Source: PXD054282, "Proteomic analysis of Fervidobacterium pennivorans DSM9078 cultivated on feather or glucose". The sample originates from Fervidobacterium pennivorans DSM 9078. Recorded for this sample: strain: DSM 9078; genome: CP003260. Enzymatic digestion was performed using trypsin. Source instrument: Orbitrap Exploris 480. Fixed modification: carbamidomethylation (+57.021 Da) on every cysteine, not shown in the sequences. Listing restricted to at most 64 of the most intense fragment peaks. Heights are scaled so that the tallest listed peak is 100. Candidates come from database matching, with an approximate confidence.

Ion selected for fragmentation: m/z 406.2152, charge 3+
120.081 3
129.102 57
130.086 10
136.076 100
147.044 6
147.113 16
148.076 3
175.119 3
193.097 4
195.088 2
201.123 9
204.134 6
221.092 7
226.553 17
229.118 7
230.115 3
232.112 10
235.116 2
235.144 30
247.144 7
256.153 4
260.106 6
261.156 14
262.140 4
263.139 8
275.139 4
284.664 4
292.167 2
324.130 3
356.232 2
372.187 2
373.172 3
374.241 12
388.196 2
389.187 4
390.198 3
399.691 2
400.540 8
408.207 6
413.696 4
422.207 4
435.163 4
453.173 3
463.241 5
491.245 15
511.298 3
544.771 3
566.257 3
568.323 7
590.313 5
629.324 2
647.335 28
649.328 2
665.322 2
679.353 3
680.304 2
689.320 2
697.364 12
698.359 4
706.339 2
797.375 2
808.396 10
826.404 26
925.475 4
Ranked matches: {"KYVEEGHLGGK": "almost certain, 99%"}
Modified residues: none
Theoretical neutral mass: 1215.6248 Da
Share of listed intensity explained: 70%
Bond coverage: 10 of 10
Protein: Putative K(+)-stimulated pyrophosphate-energized sodium pump (hppA, H9UE74)
Organism: Fervidobacterium pennivorans
Order not shown by the fragments: none
Ions assigned: {"y1-H2O+": 129.10, "y1-NH3+": 130.09, "imm Y": 136.08, "y1+": 147.11, "internal GH": 195.09, "internal VE-CO": 201.12, "y2+": 204.13, "internal VE": 229.12, "internal YV-CO": 235.14, "y5++": 256.15, "y3+": 261.16, "internal YV": 263.14, "b2-NH3+": 275.14, "y6++": 284.66, "b2+": 292.17, "internal EGH": 324.13, "y4-H2O+": 356.23, "y4+": 374.24, "p-NH3+++": 400.54, "b7-NH3++": 413.70, "b7++": 422.21, "internal EEGH": 453.17, "y9++": 463.24, "y5+": 511.30, "y10++": 544.77, "y6+": 568.32, "b5+": 649.33, "y7-H2O+": 679.35, "b6-NH3+": 689.32, "y7+": 697.36, "b6+": 706.34, "y8-H2O+": 808.40, "y8+": 826.40, "y9+": 925.48}